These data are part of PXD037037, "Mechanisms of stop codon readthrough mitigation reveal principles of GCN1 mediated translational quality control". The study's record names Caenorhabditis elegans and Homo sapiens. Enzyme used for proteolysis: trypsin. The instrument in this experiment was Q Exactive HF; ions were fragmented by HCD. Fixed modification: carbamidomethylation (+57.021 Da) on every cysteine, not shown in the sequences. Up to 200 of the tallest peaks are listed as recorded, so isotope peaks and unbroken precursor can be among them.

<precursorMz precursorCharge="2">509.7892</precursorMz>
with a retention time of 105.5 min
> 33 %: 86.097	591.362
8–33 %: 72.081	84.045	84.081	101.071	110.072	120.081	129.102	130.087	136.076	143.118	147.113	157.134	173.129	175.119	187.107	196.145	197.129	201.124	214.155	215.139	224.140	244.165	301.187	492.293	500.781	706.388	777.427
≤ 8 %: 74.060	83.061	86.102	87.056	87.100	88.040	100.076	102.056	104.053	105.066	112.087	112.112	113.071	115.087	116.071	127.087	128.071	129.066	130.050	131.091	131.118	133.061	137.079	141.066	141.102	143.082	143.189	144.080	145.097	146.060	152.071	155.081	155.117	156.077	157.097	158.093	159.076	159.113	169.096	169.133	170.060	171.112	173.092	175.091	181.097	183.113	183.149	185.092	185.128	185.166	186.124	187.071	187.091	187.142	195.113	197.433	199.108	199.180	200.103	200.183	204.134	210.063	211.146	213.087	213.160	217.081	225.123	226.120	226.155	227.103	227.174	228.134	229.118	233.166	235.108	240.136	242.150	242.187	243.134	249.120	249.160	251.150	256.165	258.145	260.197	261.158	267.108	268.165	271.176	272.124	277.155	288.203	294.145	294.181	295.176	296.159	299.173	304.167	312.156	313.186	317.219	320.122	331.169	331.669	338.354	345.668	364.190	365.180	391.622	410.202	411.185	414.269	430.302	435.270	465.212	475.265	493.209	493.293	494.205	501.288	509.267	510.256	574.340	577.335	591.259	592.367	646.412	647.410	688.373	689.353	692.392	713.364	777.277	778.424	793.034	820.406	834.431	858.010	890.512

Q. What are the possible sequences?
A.
1. QLADVGFLR, probability 99%

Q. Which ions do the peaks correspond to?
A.
72.081	imm V
84.045	imm Q-NH3
86.097	imm L/I
87.100	imm L/I iso1
88.040	imm D
101.071	a1
112.087	imm R-NH3
120.081	imm F
129.102	int. VG-CO
157.097	int. VG
157.134	int. LA-CO
158.093	y1-NH3
159.076	int. AD-CO
175.119	y1
185.128	int. LA
187.071	int. AD
214.155	a2
224.140	b2-H2O
225.123	b2-NH3
233.166	int. FL-CO
242.150	b2
261.158	int. FL
271.176	y2-NH3
272.124	int. DVG
288.203	y2
295.176	b3-H2O
296.159	b3-NH3
304.167	int. VGF
313.186	b3
410.202	b4-H2O
411.185	b4-NH3
435.270	y3
475.265	y4-NH3
492.293	y4
493.293	y4 iso1
500.781	precursor-H2O(2+)
574.340	y5-NH3
591.362	y5
592.367	y5 iso1
688.373	y6-H2O
706.388	y6
713.364	b7-H2O
777.427	y7
890.512	y8

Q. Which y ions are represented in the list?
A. y1, y2, y3, y4, y5, y6, y7 and y8.

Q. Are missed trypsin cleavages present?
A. No, none.

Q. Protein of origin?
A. LIM domain-containing protein unc-97 (unc-97, P50464, Caenorhabditis elegans), residues 114 to 122.